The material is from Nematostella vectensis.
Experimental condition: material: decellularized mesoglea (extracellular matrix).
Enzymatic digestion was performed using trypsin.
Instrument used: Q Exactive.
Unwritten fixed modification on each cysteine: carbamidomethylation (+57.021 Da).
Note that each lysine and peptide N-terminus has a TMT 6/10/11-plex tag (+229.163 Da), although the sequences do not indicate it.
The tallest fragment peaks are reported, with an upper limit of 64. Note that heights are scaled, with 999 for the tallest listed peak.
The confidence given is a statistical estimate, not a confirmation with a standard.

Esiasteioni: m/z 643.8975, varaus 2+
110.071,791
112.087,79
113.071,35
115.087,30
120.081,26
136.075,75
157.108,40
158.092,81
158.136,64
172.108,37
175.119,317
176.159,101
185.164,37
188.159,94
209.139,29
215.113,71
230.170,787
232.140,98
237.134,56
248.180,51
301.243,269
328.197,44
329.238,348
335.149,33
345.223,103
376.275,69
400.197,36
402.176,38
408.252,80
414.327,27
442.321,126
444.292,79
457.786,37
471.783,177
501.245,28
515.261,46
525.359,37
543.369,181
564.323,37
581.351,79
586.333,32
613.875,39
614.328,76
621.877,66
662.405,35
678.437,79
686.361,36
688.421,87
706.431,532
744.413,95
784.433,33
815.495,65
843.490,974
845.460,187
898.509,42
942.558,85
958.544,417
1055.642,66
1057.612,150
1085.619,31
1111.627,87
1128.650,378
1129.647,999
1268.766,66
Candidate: VLTYHVIGR
Probability: 90%
Alternative assignments: none found
PTMs: only the fixed ones
Elemental formula: C57[13C]4H100N15[15N]O14
Mass error: +7.4 ppm
Explained intensity: 71%
Bond coverage: 8 of 8
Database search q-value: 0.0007
Source protein: FAS1 domain-containing protein (NEMVEDRAFT_v1g238669, A7RJ38)
Location: 451-459
Neutral mass: 1285.780 Da
Order not shown by the fragments: none
Fragment annotation: 110.071: imm H, 112.087: imm R-NH3, 136.075: imm Y, 157.108: y1-H2O, 158.092: y1-NH3, 175.119: y1, 209.139: int HV-CO, 215.113: y2-NH3, 230.170: tag ion, 232.140: y2, 237.134: int HV, 301.243: a1, 328.197: y3-NH3, 329.238: b1, 345.223: y3, 400.197: int YHV, 402.176: int TYH, 414.327: a2, 442.321: b2, 444.292: y4, 471.783: b6(2+), 501.245: int TYHV, 515.261: int LTYH, 525.359: b3-H2O, 543.369: b3, 564.323: y5-NH3, 581.351: y5, 678.437: a4, 688.421: b4-H2O, 706.431: b4, 744.413: y6, 815.495: a5, 843.490: b5, 845.460: y7, 942.558: b6, 958.544: y8, 1055.642: b7